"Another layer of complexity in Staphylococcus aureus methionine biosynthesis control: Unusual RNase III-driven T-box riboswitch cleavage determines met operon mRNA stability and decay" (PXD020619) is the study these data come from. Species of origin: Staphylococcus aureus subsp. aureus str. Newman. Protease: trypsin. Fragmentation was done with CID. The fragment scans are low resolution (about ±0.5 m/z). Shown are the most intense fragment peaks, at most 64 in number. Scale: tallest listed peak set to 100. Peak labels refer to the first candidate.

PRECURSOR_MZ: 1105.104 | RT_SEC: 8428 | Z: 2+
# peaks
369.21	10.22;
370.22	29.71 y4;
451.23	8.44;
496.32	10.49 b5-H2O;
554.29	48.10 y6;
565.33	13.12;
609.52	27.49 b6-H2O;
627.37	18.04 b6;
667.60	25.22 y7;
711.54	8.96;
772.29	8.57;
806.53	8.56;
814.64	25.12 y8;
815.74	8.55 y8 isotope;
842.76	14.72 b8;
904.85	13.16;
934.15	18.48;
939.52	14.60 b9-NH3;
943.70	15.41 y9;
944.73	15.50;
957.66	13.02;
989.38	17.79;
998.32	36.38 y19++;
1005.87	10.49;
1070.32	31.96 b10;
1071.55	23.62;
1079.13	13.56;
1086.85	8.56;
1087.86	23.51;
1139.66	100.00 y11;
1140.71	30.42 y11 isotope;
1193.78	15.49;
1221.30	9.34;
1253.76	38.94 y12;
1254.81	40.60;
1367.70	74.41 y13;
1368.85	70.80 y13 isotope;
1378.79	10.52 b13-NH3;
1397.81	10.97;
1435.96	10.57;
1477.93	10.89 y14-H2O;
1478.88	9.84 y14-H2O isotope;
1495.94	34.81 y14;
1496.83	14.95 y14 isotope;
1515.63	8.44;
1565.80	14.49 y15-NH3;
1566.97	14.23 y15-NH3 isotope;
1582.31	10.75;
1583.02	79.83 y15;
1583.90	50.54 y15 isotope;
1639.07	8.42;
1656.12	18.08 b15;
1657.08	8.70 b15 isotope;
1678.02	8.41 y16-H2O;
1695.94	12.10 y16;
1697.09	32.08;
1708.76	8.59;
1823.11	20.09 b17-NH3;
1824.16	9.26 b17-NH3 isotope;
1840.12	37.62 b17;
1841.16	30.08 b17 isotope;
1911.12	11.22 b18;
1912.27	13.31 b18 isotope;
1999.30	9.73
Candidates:
1. TIEGLLSQNNPVEFIAIASGK(+8) (0.99)
Modified residues: a heavy SILAC label on K21 | Elemental formula: C92[13C]6H161N23[15N]2O32 | Calculated mass: 2208.1881 Da | Intensity explained: 73% | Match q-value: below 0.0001 | Protein: Iron-sulfur cluster carrier protein (NWMN_2067, A0A0H3K9T9) | Position in protein: 99-119 | Order taken from the database: T1-I2, E3-L5, P11-V12, A16-I17, S19-K21